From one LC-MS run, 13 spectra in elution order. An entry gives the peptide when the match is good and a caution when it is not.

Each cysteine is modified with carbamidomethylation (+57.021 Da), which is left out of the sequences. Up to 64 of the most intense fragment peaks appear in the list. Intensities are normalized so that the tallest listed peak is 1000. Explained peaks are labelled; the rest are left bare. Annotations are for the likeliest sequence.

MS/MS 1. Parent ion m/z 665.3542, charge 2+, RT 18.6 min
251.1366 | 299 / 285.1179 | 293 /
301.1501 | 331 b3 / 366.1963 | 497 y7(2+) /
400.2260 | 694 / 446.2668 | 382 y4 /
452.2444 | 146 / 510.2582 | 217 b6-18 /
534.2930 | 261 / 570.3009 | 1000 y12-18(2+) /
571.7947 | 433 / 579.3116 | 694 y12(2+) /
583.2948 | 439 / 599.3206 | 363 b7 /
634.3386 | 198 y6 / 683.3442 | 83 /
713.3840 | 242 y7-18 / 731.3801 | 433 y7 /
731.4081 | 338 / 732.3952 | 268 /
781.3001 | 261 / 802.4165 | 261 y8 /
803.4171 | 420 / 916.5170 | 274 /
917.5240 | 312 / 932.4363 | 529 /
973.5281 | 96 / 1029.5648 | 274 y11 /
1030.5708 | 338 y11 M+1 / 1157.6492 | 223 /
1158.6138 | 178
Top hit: TAQGGLAPTSPTTK
Chance of being right: 75%
Also possible: TAQGGIAPTSPTTK (confidence 15%)
Measured neutral mass: 1328.694 Da

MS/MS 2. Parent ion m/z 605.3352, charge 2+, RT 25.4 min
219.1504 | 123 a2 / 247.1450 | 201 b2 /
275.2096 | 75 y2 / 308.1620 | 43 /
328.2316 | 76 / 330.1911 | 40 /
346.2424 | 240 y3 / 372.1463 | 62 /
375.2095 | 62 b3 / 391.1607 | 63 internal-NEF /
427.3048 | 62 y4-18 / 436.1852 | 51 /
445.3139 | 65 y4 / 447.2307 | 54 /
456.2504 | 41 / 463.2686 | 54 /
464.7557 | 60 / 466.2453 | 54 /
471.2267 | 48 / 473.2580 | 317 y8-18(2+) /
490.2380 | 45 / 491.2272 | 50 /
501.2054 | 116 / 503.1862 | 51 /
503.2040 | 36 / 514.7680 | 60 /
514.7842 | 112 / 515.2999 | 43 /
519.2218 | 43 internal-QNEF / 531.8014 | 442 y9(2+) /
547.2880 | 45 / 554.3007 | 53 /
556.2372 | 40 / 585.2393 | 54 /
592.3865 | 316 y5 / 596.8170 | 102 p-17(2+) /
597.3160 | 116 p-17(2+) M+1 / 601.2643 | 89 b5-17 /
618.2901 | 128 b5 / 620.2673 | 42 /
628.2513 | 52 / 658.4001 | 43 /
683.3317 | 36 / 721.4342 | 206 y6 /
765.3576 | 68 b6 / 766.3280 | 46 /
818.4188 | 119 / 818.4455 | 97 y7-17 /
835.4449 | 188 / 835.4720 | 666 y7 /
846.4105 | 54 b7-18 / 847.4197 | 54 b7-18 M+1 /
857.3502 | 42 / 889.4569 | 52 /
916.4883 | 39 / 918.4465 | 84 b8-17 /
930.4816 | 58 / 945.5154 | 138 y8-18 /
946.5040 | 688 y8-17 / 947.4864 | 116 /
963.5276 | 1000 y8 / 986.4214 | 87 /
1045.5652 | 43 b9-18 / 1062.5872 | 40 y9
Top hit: FVQNEFVAKK
Chance of being right: 99%
Mods: none
Formula: C57H88N14O15
Theoretical neutral mass: 1208.6554 Da
Error: +0.4 ppm
Bonds covered: 8 of 9
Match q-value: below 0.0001
Measured neutral mass: 1208.656 Da
Stretches of unproven order: none

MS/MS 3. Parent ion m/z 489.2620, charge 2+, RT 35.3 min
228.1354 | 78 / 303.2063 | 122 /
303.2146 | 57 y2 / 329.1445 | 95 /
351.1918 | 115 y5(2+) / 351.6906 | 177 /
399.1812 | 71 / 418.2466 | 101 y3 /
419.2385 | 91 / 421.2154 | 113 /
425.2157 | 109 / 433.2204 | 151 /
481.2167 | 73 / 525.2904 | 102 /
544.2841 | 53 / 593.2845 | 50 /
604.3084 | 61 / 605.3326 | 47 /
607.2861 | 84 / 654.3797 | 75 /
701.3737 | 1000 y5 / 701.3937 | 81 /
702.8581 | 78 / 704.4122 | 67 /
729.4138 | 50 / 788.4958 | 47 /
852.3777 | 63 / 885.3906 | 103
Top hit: LYPWDKR
Chance of being right: 95%
Mods: none
Formula: C47H68N12O11
Theoretical neutral mass: 976.5131 Da
Error: -3.7 ppm
Bonds covered: 3 of 6
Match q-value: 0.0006
Measured neutral mass: 976.509 Da
Stretches of unproven order: L1-Y2, P3-W4, K6-R7

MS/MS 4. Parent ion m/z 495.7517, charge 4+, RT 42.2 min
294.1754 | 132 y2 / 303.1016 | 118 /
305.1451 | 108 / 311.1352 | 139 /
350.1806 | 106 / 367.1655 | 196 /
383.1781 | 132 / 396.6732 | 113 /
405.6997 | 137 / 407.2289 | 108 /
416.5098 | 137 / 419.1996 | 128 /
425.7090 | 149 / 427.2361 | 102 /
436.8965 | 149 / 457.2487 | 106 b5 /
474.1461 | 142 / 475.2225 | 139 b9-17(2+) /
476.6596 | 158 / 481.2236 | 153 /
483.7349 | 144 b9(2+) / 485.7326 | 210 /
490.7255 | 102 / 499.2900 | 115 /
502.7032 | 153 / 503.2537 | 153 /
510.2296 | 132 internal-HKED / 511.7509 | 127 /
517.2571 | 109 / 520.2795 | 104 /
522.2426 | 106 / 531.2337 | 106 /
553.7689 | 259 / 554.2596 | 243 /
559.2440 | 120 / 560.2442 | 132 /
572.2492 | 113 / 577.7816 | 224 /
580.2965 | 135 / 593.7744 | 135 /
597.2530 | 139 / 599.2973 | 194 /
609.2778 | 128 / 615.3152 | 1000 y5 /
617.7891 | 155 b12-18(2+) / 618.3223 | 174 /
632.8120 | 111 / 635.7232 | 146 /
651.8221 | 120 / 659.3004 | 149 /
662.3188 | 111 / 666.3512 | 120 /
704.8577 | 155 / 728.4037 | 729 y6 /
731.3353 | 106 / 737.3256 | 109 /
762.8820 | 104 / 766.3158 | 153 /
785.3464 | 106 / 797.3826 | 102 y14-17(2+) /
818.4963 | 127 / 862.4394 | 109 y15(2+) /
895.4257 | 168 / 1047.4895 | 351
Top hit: GQAISHKEDNATLSAYFK
Chance of being right: 90%
Mods: none
Formula: C87H134N24O29
Theoretical neutral mass: 1978.9749 Da
Error: +1.4 ppm
Bonds covered: 6 of 17
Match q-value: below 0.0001
Measured neutral mass: 1978.978 Da
Stretches of unproven order: G1-A3, I4-S5, H6-D9, N10-T12, S14-Y16, F17-K18

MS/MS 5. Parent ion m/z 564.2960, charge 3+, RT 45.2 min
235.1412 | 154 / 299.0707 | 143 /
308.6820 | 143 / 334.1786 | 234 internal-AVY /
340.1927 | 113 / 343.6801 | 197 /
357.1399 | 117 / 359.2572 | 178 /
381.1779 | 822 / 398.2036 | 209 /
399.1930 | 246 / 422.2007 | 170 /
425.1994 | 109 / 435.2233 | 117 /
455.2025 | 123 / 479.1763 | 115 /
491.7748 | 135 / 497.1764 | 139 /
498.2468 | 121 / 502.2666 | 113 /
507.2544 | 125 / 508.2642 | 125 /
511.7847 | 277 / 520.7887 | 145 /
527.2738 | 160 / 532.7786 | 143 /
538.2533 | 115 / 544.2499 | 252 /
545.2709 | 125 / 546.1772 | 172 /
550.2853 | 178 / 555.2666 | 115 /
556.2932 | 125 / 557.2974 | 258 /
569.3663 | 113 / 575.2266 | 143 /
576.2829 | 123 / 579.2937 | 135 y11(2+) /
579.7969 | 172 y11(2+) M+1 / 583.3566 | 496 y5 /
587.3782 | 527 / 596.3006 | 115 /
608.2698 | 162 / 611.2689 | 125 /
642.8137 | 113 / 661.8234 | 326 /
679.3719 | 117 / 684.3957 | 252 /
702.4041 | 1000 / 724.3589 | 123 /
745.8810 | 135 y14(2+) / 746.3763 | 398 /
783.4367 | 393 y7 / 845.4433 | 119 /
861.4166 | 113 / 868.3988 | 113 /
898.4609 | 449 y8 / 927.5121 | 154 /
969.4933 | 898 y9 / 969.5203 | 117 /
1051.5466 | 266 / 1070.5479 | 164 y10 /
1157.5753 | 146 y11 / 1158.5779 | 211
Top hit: TVAVYSTADAESLHVK
Chance of being right: 90%
Mods: none
Formula: C74H119N19O26
Theoretical neutral mass: 1689.8574 Da
Error: +5.2 ppm
Bonds covered: 7 of 15
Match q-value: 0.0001
Measured neutral mass: 1689.866 Da
Stretches of unproven order: T1-V2, A3-Y5, A10-E11, S12-K16

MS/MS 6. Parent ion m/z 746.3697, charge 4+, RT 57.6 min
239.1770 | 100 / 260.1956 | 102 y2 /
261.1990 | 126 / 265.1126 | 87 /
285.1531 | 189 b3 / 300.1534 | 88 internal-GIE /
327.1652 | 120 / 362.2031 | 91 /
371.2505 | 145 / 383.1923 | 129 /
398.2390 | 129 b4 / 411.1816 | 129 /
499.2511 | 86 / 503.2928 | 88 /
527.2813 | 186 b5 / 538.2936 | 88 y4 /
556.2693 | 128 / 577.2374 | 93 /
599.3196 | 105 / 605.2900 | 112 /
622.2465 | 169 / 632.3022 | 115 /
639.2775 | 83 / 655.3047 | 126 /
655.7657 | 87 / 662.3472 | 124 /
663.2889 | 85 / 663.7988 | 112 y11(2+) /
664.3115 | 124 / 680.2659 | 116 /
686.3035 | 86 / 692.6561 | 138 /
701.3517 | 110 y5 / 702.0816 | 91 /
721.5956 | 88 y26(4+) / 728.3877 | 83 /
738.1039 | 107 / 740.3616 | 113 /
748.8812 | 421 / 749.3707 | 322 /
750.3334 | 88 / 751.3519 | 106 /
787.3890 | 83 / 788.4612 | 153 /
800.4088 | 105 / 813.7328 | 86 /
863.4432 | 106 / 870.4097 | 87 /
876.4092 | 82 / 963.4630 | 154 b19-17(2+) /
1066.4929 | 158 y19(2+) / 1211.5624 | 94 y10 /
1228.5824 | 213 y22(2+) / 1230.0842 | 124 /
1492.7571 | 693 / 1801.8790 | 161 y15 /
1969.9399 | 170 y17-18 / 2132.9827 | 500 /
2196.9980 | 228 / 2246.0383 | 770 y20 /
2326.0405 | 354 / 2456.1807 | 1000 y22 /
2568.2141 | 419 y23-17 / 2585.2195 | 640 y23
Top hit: VQGIEPINGSDAYAIKDGNTTHYYDIK
Chance of being right: 90%
Mods: none
Formula: C132H200N34O45
Theoretical neutral mass: 2981.4407 Da
Error: +3.0 ppm
Bonds covered: 12 of 26
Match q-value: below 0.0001
Measured neutral mass: 2981.450 Da
Stretches of unproven order: Q2-G3, P6-I7, G9-A12, Y13-K16, G18-H22, Y24-D25, I26-K27

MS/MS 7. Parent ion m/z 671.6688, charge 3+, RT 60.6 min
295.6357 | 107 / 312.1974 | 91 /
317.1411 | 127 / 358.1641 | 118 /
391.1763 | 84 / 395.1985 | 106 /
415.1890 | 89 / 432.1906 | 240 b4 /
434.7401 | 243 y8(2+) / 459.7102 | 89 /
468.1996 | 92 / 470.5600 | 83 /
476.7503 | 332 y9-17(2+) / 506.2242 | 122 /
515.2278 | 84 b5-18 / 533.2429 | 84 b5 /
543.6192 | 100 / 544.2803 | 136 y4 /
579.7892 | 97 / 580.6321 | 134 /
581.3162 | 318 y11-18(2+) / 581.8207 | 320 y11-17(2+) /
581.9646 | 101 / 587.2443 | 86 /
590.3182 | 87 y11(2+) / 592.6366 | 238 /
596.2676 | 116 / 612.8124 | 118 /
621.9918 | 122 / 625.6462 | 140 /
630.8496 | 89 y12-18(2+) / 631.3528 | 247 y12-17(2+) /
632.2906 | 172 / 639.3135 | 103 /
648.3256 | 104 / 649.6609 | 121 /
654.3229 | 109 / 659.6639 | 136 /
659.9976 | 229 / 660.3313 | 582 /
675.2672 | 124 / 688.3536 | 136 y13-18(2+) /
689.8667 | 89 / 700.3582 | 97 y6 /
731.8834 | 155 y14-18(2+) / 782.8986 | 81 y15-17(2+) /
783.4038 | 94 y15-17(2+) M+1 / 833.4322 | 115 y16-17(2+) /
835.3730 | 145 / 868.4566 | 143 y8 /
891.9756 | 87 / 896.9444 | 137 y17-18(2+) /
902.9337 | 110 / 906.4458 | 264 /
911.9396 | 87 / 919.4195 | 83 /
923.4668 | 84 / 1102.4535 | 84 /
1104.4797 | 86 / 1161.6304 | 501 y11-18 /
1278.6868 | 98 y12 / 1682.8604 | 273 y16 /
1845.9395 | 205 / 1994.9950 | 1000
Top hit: MAQTTSDVPITPAGVYSFK
Chance of being right: 90%
Mods: none
Formula: C90H141N21O29S
Theoretical neutral mass: 2011.9925 Da
Error: -3.9 ppm
Bonds covered: 8 of 18
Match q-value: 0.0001
Measured neutral mass: 2011.985 Da
Stretches of unproven order: M1-Q3, S6-D7, P9-T11, P12-A13, G14-V15, Y16-K19

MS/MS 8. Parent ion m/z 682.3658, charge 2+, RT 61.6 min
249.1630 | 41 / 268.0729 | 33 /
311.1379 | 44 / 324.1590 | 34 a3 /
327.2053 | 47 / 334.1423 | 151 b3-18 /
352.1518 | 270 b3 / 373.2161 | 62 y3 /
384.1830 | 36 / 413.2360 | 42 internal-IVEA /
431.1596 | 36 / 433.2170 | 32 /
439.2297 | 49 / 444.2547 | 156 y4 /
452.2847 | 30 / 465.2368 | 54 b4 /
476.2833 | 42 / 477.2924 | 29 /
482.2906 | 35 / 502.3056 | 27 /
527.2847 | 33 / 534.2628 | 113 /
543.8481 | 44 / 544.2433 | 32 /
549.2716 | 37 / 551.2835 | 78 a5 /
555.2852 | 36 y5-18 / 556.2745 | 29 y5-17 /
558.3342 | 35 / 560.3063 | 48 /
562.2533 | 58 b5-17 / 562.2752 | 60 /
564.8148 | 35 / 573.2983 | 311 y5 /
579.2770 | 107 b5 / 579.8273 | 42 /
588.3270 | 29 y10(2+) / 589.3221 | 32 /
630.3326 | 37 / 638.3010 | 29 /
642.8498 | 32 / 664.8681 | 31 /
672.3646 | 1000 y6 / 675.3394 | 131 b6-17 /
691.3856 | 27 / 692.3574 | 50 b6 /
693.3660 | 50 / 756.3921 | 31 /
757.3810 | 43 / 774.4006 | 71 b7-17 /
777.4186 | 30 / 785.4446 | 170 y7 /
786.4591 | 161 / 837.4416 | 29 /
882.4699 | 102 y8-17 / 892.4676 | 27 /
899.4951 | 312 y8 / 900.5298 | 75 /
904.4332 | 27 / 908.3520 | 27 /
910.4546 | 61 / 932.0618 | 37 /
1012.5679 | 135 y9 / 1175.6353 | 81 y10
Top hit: TSYLNIVEATPR
Chance of being right: 99%
Mods: none
Formula: C60H98N16O20
Theoretical neutral mass: 1362.7143 Da
Error: +2.0 ppm
Bonds covered: 8 of 11
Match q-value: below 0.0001
Measured neutral mass: 1362.717 Da
Stretches of unproven order: T1-S2, T10-R12

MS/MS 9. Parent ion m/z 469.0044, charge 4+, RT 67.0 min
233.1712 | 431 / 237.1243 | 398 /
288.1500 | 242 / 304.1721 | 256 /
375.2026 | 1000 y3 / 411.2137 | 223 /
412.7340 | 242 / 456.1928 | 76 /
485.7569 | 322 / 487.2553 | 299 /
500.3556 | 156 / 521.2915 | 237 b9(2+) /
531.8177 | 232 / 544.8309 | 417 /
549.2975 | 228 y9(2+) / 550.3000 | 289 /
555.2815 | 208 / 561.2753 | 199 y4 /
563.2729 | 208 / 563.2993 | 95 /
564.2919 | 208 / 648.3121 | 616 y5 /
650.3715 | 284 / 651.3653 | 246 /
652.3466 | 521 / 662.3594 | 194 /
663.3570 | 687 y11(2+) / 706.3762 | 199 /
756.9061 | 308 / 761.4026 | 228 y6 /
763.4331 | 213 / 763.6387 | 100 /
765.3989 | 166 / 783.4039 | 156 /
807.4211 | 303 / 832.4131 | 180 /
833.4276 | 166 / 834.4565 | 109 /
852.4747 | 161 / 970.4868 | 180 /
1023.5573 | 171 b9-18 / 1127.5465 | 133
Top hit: FLTVSLDKHAISWAER
Chance of being right: 90%
Mods: none
Formula: C86H133N23O24
Theoretical neutral mass: 1871.9894 Da
Error: -0.5 ppm
Bonds covered: 7 of 15
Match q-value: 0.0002
Measured neutral mass: 1871.988 Da
Stretches of unproven order: F1-S5, L6-D7, K8-H9, A14-R16

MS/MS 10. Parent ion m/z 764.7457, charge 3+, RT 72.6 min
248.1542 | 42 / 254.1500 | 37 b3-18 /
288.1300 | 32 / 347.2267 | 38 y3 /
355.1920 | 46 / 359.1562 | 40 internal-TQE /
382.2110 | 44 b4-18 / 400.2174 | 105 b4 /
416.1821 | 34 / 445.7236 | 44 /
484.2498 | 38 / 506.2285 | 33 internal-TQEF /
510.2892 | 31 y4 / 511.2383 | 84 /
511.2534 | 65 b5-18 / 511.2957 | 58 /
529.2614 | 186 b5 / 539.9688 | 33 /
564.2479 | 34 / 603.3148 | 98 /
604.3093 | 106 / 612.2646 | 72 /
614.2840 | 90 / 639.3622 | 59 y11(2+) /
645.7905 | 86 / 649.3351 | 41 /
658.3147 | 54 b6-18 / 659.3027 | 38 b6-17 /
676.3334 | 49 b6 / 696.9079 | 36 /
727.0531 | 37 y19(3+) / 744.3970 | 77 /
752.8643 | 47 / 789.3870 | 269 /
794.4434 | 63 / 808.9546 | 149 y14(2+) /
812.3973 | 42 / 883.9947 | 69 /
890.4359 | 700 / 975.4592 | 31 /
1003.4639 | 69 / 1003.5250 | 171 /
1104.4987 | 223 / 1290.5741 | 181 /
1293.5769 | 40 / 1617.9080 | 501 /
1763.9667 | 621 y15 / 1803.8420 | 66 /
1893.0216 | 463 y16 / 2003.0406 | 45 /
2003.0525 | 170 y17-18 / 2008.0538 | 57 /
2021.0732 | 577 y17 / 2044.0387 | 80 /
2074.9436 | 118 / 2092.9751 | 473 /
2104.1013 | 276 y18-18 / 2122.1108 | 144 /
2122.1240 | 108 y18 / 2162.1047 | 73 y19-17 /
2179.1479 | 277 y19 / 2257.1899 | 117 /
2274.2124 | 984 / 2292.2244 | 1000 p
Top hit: LGTQEFPEILRNTPSVYVTK
Chance of being right: 90%
Mods: none
Formula: C104H166N26O32
Theoretical neutral mass: 2291.2161 Da
Error: -0.4 ppm
Bonds covered: 9 of 19
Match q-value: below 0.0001
Measured neutral mass: 2291.215 Da
Stretches of unproven order: P7-I9, L10-V16, V18-K20
Likely co-fragmented peptide: SLSNSSHVYEWITWNNDLK [z=3] - y6 789.3870, y7 890.4359, b9 975.4592, y8 1003.5250, b10 1104.4987, b11 1290.5741, y17 2092.9751

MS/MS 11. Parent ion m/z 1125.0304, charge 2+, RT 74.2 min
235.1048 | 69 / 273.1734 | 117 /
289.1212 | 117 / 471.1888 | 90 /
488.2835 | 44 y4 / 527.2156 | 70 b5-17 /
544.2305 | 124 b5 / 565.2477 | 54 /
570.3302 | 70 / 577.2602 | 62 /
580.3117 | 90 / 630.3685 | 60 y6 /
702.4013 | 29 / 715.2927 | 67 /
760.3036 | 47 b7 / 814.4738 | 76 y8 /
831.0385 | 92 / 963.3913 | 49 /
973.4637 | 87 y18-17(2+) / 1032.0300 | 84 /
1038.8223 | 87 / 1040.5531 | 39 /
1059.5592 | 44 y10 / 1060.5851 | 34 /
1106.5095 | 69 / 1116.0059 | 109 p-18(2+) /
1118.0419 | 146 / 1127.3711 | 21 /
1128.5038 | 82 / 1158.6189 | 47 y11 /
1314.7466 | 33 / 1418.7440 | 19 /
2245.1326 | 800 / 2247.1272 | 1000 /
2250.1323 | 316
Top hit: ATNQEDTAMEVNMIAAAEIAR
Chance of being right: 90%
Mods: none
Formula: C91H153N27O35S2
Theoretical neutral mass: 2248.0464 Da
Error: -0.1 ppm
Bonds covered: 7 of 20
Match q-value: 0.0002
Measured neutral mass: 2248.046 Da
Stretches of unproven order: A1-E5, D6-T7, A8-E10, N12-M13, I14-A15, E18-R21

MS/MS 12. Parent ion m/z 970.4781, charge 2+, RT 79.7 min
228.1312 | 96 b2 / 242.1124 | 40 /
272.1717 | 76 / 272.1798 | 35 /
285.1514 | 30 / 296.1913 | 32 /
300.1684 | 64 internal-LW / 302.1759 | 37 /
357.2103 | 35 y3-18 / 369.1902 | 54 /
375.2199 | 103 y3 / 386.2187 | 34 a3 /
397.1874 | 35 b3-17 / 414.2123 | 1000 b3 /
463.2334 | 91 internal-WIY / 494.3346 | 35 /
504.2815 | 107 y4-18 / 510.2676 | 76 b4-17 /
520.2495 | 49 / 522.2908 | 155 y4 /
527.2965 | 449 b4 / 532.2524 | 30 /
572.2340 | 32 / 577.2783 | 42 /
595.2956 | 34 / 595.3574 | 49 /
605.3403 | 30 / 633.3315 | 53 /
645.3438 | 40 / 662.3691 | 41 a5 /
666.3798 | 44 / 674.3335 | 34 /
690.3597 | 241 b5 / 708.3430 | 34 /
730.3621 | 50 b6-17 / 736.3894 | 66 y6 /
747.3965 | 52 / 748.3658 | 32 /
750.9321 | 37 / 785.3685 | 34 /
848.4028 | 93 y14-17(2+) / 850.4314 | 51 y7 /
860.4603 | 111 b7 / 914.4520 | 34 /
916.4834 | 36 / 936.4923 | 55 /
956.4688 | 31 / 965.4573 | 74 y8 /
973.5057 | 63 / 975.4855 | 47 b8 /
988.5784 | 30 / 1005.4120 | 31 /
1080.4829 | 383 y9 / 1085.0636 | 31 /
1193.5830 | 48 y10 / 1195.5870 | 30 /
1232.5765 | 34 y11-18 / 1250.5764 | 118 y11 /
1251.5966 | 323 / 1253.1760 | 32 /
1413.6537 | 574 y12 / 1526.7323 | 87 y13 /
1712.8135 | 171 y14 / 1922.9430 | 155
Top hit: NLWIYGLDDNDVFEVK
Chance of being right: 99%
Mods: none
Formula: C90H130N20O28
Theoretical neutral mass: 1938.9363 Da
Error: +2.7 ppm
Bonds covered: 11 of 15
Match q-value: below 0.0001
Measured neutral mass: 1938.942 Da
Stretches of unproven order: N1-L2, D11-V12, E14-K16

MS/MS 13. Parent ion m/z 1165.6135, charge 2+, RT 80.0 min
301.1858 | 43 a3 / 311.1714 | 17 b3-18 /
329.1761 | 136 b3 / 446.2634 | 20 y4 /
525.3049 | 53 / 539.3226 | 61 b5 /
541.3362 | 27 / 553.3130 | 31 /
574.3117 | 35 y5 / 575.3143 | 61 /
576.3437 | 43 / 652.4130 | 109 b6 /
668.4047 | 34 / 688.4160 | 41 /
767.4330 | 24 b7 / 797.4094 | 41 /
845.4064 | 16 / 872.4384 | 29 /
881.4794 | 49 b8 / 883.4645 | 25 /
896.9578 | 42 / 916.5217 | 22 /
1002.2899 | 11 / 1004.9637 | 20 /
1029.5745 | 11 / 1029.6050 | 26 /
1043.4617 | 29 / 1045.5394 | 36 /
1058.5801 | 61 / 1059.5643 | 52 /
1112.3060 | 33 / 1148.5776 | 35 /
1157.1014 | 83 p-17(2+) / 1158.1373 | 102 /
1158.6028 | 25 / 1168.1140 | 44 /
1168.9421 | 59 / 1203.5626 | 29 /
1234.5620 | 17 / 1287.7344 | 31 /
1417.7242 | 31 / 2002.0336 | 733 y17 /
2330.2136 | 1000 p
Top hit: NTIPIIDNYEELDLLQGEIK
Chance of being right: 90%
Mods: none
Formula: C104H168N24O36
Theoretical neutral mass: 2329.2053 Da
Error: +3.1 ppm
Bonds covered: 7 of 19
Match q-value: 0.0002
Measured neutral mass: 2329.212 Da
Stretches of unproven order: N1-I3, P4-I5, Y9-L15, G17-K20

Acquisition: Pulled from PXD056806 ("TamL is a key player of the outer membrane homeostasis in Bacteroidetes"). The sample is from Flavobacterium johnsoniae. Conditions of this sample: medium: CYE medium. The protease used was trypsin. Instrument used: timsTOF Pro.